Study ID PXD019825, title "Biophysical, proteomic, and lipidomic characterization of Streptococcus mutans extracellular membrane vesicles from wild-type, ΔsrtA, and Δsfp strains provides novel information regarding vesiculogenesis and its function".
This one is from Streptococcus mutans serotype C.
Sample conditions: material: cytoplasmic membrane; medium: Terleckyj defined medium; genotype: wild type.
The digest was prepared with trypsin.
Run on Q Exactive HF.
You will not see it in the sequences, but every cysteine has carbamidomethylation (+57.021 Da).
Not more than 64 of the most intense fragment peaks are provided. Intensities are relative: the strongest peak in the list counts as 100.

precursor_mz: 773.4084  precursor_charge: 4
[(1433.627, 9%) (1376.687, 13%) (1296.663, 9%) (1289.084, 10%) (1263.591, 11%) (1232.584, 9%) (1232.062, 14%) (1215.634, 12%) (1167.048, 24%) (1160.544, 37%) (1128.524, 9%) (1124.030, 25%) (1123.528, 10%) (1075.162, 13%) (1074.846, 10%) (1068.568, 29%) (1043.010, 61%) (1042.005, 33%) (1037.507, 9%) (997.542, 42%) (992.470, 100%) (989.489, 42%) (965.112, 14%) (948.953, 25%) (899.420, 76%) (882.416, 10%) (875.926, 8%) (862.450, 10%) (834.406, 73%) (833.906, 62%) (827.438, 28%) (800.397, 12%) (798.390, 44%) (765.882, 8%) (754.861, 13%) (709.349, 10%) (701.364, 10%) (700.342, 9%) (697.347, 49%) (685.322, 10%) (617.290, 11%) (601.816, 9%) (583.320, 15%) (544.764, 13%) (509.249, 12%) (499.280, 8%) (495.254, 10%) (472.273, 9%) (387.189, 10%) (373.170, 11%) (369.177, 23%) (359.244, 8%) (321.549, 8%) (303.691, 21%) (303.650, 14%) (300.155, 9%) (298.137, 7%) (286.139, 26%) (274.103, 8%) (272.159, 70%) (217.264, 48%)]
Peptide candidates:
1) LADSIGDIYEELDKSLLFAGIMLHDLAK (90%)
PTMs: none | Molecular formula: C140H224N32O44S | Error: +1.6 ppm | Explained intensity: 18% | Bond coverage: 7 of 27 | Source protein: 3'-5' exoribonuclease YhaM family protein (IGS65_006085, A0AAX1K0H1) | Organism: Streptococcus mutans
Peak labels:
* 272.159 = a3+
* 300.155 = b3+
* 369.177 = b4-H2O+
* 387.189 = b4+
* 499.280 = y9++
* 583.320 = y5+
* 827.438 = y7+
* 997.542 = y9+
* 1068.568 = y10+
* 1215.634 = y11+